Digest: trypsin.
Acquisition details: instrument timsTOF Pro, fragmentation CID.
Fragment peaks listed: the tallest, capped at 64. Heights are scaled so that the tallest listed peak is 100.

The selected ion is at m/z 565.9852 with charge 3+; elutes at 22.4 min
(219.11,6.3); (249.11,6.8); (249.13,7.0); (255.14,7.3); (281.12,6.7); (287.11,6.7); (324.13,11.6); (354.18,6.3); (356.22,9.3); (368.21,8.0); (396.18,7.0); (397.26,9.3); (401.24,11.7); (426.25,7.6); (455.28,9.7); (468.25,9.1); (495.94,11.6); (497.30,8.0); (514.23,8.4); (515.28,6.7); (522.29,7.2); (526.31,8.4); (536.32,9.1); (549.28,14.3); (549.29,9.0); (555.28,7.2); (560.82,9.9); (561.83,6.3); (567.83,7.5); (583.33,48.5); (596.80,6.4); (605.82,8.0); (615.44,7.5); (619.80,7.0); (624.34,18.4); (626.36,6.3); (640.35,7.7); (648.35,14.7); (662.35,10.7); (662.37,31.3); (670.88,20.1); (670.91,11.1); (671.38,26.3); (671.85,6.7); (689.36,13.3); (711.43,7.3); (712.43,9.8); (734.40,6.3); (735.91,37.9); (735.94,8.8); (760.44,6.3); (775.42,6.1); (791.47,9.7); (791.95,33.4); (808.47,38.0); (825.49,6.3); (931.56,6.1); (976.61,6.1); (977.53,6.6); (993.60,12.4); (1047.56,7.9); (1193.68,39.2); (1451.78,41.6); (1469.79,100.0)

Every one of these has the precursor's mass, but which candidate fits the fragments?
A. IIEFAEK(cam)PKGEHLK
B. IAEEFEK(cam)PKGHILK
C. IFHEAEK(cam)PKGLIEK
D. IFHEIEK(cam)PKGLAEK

Best fit: A

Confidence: good
Marked peaks:
| m/z | ion |
|---|---|
| 397.26 | y3 |
| 526.31 | y4 |
| 583.33 | y5 |
| 711.43 | y6 |
| 808.47 | y7 |
| 993.60 | y8 |
| 497.30 | y8++ |
| 561.83 | y9++ |
| 1193.68 | y10 |
| 670.88 | y11++ |
| 1469.79 | y12 |
| 791.95 | y13++ |
| 356.22 | b3 |
| 775.42 | b13++ |
| 255.14 | y4-NH3++ |
| 662.35 | y11-NH3++ |
| 1451.78 | y12-H2O |
| 219.11 | internal-FA |
| 324.13 | internal-GEH |
| 662.37 | internal-PKGEHL |
| 671.38 | y11++ iso1 |